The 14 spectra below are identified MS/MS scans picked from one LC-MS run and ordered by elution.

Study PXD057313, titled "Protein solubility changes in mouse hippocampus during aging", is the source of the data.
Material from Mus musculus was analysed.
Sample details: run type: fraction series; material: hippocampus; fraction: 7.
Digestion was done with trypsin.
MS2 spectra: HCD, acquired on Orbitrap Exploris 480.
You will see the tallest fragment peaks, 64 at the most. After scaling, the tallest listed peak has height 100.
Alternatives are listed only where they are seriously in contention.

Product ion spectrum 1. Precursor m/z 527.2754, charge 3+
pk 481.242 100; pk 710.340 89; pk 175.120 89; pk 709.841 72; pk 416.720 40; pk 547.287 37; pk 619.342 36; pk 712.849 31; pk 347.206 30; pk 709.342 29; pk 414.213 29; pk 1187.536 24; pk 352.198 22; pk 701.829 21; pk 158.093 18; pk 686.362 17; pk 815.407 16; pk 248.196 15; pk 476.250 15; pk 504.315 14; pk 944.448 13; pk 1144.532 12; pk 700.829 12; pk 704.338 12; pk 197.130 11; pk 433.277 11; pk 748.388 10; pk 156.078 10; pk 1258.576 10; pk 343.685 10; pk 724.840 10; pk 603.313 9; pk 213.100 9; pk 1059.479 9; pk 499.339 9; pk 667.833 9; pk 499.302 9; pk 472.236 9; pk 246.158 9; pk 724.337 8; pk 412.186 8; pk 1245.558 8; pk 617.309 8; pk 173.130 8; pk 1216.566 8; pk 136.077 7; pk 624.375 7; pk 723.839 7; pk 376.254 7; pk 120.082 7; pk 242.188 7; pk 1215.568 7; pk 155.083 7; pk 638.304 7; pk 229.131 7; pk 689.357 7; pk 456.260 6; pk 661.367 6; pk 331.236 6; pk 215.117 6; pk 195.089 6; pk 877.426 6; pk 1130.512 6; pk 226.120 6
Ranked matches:
- [+304.2071]-AGADEERAETAR (very strong, 99%)
Identified fragments: y1-17 = 158.093; y1 = 175.120; y2-17 = 229.131; y2 = 246.158; y6-17^2 = 343.685; y3 = 347.206; y6^2 = 352.198; b1 = 376.254; y7^2 = 416.720; b2 = 433.277; y8-18^2 = 472.236; y4 = 476.250; y8^2 = 481.242; b3 = 504.315; y5 = 547.287; b9^2 = 617.309; b4 = 619.342; b10^2 = 667.833; y6-17 = 686.362; b5 = 748.388; y7-17 = 815.407; b6 = 877.426; y8-17 = 944.448; y9-17 = 1059.479; y10-17 = 1130.512; y11-17 = 1187.536

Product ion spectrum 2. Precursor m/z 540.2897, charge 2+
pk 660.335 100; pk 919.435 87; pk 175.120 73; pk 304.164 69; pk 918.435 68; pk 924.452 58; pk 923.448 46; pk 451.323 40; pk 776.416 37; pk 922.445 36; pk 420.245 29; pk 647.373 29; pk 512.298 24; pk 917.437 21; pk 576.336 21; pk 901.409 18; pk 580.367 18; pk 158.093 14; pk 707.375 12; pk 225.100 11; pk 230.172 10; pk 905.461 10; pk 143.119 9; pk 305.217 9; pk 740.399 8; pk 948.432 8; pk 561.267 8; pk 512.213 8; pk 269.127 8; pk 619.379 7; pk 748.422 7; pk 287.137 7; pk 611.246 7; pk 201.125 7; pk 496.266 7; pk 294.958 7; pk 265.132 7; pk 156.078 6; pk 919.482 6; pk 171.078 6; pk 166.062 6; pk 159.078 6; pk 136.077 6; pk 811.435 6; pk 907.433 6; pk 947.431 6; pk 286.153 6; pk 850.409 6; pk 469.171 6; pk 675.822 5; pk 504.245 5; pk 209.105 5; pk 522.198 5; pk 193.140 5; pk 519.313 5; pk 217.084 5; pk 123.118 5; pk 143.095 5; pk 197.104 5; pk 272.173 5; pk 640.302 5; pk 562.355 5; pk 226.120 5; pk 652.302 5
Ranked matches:
- [+304.2071]-DVGAEER (very strong, 99%)
Identified fragments: y1-17 = 158.093; y1 = 175.120; y2-18 = 286.153; y2-17 = 287.137; y2 = 304.164; whole tag = 305.217; b1 = 420.245; y4 = 504.245; b2 = 519.313; y5 = 561.267; b3 = 576.336; a4 = 619.379; b4 = 647.373; y6 = 660.335; a5 = 748.422; b5 = 776.416; b6 = 905.461

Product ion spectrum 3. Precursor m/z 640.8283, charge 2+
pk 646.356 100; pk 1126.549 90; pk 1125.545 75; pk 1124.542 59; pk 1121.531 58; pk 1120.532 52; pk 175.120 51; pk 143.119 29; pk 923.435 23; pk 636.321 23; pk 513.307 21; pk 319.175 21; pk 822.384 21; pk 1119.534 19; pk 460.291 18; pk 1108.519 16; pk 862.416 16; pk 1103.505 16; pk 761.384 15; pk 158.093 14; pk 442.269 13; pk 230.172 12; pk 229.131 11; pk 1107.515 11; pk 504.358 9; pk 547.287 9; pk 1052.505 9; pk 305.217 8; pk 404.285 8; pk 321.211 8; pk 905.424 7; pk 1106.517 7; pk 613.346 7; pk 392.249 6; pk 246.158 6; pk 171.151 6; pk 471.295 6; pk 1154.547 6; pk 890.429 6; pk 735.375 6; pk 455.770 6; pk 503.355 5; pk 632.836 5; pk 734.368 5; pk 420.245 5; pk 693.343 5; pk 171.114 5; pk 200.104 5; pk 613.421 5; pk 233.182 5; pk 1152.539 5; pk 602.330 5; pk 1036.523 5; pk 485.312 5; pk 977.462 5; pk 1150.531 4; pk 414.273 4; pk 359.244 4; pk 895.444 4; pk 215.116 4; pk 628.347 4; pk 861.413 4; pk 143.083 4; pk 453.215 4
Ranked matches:
- [+304.2071]-DAQDLDSGR (strong, 90%)
Identified fragments: y1-17 = 158.093; y1 = 175.120; y2-17 = 215.116; whole tag = 305.217; y3 = 319.175; a1 = 392.249; b1 = 420.245; y5 = 547.287; b4 = 734.368; y8 = 861.413

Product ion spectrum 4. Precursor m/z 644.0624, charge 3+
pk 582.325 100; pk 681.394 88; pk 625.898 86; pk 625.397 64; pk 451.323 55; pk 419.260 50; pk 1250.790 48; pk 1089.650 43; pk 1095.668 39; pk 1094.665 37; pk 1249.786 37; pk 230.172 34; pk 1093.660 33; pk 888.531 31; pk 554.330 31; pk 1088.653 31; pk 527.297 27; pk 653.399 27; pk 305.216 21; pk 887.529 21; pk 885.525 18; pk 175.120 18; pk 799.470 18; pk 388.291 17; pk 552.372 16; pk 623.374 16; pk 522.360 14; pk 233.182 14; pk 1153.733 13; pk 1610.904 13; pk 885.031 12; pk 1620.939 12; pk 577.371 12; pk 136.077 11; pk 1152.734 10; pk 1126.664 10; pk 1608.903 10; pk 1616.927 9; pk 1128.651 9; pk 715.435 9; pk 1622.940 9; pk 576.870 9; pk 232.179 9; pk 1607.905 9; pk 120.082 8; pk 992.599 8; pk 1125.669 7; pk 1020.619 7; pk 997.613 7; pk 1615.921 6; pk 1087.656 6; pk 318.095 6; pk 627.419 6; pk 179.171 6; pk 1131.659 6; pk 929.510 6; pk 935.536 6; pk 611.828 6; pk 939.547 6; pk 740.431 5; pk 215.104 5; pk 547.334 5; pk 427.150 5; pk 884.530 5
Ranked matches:
- [+304.2071]-NYVPPK[+304.2071]GDK[+304.2071] (very strong, 99%)
Identified fragments: imm Y = 136.077; whole tag = 305.216; b1 = 419.260; y1 = 451.323; a2 = 554.330; y5^2 = 576.870; y5^2 iso1 = 577.371; b2 = 582.325; y3 = 623.374; y6^2 = 625.397; y6^2 iso1 = 625.898; internal PPK[+304.2071] = 627.419; a3 = 653.399; b3 = 681.394; b8^2 = 740.431; internal PPK[+304.2071]GD = 799.470; y5 = 1152.734; y5 iso1 = 1153.733; y6 = 1249.786; y6 iso1 = 1250.790

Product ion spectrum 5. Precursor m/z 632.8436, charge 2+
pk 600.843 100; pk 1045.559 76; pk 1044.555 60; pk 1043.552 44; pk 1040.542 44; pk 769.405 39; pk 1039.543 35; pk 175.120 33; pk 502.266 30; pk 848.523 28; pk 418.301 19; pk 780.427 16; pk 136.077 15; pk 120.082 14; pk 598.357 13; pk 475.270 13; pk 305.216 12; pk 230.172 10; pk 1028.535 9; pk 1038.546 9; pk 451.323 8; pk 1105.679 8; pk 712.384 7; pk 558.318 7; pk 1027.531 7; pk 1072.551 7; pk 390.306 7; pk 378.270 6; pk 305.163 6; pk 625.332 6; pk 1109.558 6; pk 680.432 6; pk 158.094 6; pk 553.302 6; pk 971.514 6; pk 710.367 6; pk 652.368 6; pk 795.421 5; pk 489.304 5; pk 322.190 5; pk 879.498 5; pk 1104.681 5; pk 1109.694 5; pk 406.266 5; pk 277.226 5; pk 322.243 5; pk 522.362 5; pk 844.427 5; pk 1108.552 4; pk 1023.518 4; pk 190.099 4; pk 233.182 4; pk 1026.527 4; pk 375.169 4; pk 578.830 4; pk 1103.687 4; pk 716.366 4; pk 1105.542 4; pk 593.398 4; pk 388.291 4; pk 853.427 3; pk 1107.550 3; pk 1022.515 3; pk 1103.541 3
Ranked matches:
- [+304.2071]-TM[+15.9949]YQVFR (strong, 90%)
Identified fragments: imm F = 120.082; imm Y = 136.077; y1-17 = 158.094; y1 = 175.120; y2-17 = 305.163; whole tag = 305.216; y2 = 322.190; a1 = 378.270; b1 = 406.266; b2-64 = 489.304; b2 = 553.302; precursor-64^2 = 600.843; b3-64 = 652.368; y5 = 712.384; b3 = 716.366; b4-64 = 780.427; y6-64 = 795.421; b4 = 844.427; b5-64 = 879.498; b6-18 = 1072.551

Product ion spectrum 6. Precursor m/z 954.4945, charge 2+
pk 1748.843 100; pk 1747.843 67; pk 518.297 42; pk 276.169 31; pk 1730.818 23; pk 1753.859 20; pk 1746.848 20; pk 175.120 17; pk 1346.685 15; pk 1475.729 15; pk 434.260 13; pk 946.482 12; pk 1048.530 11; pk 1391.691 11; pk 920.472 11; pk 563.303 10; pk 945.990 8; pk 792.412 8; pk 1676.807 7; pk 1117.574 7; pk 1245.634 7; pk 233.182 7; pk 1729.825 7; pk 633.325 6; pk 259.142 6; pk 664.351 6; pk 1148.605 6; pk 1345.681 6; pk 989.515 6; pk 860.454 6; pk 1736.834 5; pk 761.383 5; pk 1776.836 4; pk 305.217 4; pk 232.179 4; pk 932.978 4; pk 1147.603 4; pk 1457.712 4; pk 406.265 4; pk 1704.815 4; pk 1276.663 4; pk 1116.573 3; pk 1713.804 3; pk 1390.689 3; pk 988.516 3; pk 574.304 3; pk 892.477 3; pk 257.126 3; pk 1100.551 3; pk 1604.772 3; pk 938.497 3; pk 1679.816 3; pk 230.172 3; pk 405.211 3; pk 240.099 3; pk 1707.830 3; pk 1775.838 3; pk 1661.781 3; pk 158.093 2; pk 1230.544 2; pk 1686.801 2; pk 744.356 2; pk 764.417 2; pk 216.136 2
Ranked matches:
- [+304.2071]-EETQQQVQDLETR (very strong, 99%)
Identified fragments: y1-17 = 158.093; y1 = 175.120; y2-17 = 259.142; y2 = 276.169; whole tag = 305.217; y3 = 405.211; a1 = 406.265; b1 = 434.260; y4 = 518.297; b2 = 563.303; y5 = 633.325; b3 = 664.351; y6-17 = 744.356; y6 = 761.383; a4 = 764.417; b4 = 792.412; y7 = 860.454; a5 = 892.477; b5 = 920.472; y8 = 988.516; b6 = 1048.530; y9 = 1116.573; b7 = 1147.603; y11 = 1345.681; b9 = 1390.689

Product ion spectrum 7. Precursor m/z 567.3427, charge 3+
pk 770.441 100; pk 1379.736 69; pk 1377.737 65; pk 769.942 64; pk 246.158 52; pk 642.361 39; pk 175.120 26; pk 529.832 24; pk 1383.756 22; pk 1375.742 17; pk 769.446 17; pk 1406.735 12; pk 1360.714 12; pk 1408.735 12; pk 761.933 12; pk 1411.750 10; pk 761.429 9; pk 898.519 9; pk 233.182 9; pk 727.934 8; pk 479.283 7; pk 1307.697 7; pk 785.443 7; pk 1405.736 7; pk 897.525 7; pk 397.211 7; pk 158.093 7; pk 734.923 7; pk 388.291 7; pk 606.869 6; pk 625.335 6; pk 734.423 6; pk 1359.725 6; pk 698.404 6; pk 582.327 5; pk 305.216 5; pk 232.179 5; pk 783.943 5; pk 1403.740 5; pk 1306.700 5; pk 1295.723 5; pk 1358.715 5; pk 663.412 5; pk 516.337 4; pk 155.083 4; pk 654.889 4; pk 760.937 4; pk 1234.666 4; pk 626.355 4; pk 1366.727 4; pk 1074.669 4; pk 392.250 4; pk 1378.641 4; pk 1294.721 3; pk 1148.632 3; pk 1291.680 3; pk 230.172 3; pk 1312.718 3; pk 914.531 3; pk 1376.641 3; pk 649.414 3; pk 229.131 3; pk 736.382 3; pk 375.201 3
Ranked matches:
- [+304.2071]-SSFK[+304.2071]PGLEAR (very strong, 99%)
Identified fragments: y1-17 = 158.093; y1 = 175.120; y2-17 = 229.131; y2 = 246.158; whole tag = 305.216; y3 = 375.201; b1 = 392.250; internal PGLE = 397.211; b2 = 479.283; b4^2 = 529.832; b6^2 = 606.869; y6-17 = 625.335; b3 = 626.355; y6 = 642.361; y9^2 = 654.889; b7^2 = 663.412; b8^2 = 727.934; y7 = 1074.669

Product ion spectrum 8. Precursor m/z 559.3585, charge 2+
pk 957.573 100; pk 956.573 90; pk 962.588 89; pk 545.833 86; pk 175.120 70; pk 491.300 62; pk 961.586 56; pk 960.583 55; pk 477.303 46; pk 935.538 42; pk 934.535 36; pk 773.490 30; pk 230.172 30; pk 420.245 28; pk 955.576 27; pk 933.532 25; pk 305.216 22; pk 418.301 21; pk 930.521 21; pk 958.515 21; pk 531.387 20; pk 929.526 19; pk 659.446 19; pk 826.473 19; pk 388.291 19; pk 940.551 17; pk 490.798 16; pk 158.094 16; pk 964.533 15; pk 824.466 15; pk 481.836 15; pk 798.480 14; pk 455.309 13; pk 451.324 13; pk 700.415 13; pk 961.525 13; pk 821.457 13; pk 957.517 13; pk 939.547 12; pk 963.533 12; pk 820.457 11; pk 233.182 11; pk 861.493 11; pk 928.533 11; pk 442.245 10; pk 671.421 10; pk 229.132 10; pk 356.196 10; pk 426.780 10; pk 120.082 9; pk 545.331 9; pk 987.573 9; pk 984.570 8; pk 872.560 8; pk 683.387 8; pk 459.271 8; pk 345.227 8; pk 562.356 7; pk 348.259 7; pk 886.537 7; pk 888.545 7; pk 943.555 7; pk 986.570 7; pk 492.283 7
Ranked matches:
- [+304.2071]-LLQNVAR (very strong, 98%)
Identified fragments: y1-17 = 158.094; y1 = 175.120; y2-17 = 229.132; whole tag = 305.216; y3 = 345.227; b1 = 418.301; y4-17 = 442.245; y4 = 459.271; b2 = 531.387; b3 = 659.446; y6-17 = 683.387; y6 = 700.415; b4 = 773.490; b5 = 872.560

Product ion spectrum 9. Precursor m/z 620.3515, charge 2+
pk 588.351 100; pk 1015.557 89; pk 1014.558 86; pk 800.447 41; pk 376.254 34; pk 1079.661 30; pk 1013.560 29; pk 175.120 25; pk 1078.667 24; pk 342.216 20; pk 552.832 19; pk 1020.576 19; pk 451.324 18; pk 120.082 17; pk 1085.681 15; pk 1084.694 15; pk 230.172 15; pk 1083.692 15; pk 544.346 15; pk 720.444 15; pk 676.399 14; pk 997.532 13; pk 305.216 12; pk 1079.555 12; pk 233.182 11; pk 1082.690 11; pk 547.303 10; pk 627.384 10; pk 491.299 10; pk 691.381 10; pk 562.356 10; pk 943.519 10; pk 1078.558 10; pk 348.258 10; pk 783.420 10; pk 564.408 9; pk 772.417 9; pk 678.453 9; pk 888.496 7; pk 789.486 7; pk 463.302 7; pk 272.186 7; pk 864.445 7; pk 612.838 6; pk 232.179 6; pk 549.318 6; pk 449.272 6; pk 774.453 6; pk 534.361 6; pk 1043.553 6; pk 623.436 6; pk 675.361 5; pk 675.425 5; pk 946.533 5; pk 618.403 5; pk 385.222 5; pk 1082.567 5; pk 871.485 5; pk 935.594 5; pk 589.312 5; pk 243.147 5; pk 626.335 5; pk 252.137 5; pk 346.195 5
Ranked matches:
- [+304.2071]-APAM[+15.9949]FNIR (strong, 90%)
Identified fragments: imm F = 120.082; y1 = 175.120; whole tag = 305.216; a1 = 348.258; b1 = 376.254; y3-17 = 385.222; b3 = 544.346; y4 = 549.318; precursor-64^2 = 588.351; b4-64 = 627.384; b4 = 691.381; b5-64 = 774.453; y7-64 = 800.447; y7 = 864.445; b6-64 = 888.496

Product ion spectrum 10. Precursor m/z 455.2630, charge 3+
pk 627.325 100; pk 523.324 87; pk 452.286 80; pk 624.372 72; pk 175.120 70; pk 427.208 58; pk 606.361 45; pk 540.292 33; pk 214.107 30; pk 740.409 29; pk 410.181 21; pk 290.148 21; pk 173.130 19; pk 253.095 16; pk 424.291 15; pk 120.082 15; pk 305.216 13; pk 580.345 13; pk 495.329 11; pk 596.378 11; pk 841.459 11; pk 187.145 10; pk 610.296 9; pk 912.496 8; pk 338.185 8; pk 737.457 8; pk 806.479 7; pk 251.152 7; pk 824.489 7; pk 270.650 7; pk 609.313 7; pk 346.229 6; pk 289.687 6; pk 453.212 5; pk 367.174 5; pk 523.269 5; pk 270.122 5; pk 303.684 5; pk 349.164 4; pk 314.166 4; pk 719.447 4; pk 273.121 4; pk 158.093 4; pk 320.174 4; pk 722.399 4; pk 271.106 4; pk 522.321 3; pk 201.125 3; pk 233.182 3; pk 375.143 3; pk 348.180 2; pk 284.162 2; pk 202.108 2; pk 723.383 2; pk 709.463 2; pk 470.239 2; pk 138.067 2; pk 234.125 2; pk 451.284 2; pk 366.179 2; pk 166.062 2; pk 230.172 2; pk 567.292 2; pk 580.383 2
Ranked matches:
- [+304.2071]-FATLSLHDR (very strong, 99%)
Identified fragments: imm F = 120.082; y1-17 = 158.093; internal LS-28 = 173.130; y1 = 175.120; internal LS = 201.125; y3^2 = 214.107; internal LH = 251.152; internal HD = 253.095; y4^2 = 270.650; y2-17 = 273.121; y2 = 290.148; whole tag = 305.216; y5^2 = 314.166; internal SLH-18 = 320.174; internal SLH = 338.185; internal LHD = 366.179; y3-17 = 410.181; a1 = 424.291; y3 = 427.208; b1 = 452.286; internal SLHD = 453.212; a2 = 495.329; y4-17 = 523.269; b2 = 523.324; y4 = 540.292; a3 = 596.378; b3-18 = 606.361; y5-18 = 609.313; y5-17 = 610.296; b3 = 624.372; y5 = 627.325; a4 = 709.463; b4-18 = 719.447; y6-18 = 722.399; y6-17 = 723.383; b4 = 737.457; y6 = 740.409; b5-18 = 806.479; b5 = 824.489; y7 = 841.459; y8 = 912.496

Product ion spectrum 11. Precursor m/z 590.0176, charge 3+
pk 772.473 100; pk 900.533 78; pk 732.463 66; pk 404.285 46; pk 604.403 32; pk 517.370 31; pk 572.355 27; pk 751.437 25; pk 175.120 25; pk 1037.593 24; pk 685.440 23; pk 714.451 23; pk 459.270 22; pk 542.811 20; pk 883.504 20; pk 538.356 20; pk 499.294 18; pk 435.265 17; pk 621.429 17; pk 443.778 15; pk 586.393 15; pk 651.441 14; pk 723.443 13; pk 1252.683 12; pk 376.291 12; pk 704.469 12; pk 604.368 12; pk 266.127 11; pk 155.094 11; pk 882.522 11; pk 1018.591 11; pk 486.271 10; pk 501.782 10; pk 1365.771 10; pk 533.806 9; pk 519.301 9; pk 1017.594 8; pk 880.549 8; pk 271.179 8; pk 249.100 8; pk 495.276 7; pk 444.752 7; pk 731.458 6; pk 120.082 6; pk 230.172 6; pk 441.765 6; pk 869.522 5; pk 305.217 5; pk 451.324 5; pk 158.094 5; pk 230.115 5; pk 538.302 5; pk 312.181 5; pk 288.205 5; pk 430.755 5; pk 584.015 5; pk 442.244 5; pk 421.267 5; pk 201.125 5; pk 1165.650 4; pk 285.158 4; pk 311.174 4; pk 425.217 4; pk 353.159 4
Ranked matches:
- [+304.2071]-LEGFHTQISK[+304.2071] (strong, 90%)
Identified fragments: imm F = 120.082; whole tag = 305.217; b5^2 = 444.752; y1 = 451.324; b6-18^2 = 486.271; b6^2 = 495.276; y2 = 538.356; precursor-18^3 = 584.015; b3 = 604.368; y3 = 651.441; a4 = 723.443; b4 = 751.437; y5 = 880.549

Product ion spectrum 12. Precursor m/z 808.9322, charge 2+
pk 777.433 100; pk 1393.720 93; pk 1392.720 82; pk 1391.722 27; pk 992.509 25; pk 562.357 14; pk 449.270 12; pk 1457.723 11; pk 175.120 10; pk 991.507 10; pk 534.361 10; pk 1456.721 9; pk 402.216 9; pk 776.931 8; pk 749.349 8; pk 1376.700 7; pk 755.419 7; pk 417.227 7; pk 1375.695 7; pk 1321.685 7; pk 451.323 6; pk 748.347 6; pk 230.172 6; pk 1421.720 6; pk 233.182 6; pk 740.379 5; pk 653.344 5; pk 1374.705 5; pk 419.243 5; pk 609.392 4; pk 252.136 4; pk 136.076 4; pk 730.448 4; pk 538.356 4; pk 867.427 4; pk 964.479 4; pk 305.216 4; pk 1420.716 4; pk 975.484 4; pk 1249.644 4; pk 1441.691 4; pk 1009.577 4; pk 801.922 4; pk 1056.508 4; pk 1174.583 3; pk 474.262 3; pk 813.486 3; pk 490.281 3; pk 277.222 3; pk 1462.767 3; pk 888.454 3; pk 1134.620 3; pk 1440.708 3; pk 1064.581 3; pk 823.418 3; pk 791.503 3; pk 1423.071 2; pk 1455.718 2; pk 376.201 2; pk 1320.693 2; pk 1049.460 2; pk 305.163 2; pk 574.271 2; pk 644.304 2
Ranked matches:
- [+304.2071]-GSIPAM[+15.9949]SYAPFR (strong, 90%)
Identified fragments: imm Y = 136.076; y1 = 175.120; y2-17 = 305.163; whole tag = 305.216; y3-17 = 402.216; y3 = 419.243; b2 = 449.270; y4 = 490.281; a3 = 534.361; b3 = 562.357; y5 = 653.344; b5 = 730.448; y6 = 740.379; precursor-64^2 = 776.931; b6-64 = 813.486; y7-64 = 823.418; y9-64 = 991.507; b9-64 = 1134.620

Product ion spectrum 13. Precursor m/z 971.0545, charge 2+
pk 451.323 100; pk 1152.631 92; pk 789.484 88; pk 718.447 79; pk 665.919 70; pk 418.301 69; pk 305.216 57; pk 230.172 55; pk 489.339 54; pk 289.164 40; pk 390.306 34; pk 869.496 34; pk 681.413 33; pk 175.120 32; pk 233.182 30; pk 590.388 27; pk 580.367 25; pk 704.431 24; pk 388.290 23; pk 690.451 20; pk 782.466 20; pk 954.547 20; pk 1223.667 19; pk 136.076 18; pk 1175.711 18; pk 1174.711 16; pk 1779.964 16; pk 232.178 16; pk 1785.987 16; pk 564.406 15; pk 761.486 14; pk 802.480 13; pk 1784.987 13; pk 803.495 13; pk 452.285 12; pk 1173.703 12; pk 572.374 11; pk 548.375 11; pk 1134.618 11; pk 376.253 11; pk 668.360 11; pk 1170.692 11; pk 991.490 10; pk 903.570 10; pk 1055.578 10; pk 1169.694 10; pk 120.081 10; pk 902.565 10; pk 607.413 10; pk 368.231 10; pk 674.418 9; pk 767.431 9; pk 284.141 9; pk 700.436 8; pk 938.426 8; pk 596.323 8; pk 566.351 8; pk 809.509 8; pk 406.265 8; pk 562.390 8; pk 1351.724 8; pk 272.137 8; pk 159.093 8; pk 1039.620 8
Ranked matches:
- [+304.2071]-LATQAPWSTTEK[+304.2071] (very strong, 99%)
Identified fragments: imm W = 159.093; internal PW = 284.141; whole tag = 305.216; a1 = 390.306; b1 = 418.301; y1 = 451.323; b2 = 489.339; a3 = 562.390; b3-18 = 572.374; y2 = 580.367; b3 = 590.388; y3 = 681.413; a4 = 690.451; b4-18 = 700.436; b4 = 718.447; a5 = 761.486; y4 = 782.466; b5 = 789.484; y5 = 869.496; y6 = 1055.578; y7-18 = 1134.618; y7 = 1152.631; y8 = 1223.667; y9 = 1351.724

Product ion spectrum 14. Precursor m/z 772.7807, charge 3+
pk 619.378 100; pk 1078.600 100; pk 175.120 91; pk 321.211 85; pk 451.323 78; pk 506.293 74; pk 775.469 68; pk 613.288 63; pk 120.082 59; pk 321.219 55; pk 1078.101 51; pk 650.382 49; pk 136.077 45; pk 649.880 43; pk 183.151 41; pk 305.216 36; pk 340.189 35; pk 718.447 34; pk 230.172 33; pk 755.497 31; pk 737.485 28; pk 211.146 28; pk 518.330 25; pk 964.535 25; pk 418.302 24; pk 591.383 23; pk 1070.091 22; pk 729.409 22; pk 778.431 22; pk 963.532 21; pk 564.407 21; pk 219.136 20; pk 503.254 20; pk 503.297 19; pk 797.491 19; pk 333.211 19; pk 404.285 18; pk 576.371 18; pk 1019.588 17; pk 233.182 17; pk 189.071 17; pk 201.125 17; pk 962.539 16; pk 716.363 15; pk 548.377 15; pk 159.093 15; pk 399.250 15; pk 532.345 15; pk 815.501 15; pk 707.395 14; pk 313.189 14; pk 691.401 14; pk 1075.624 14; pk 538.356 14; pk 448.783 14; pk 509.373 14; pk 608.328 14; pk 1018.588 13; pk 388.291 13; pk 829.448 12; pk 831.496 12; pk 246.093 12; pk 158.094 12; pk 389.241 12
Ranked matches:
- [+304.2071]-VTGEVLDILSRLPESVER (strong, 90%)
Identified fragments: y1-17 = 158.094; y1 = 175.120; whole tag = 305.216; b1 = 404.285; y11^2 = 649.880; y11^2 iso1 = 650.382; b4 = 691.401; y12^2 = 707.395; y6 = 716.363; y7 = 829.448; b7 = 1018.588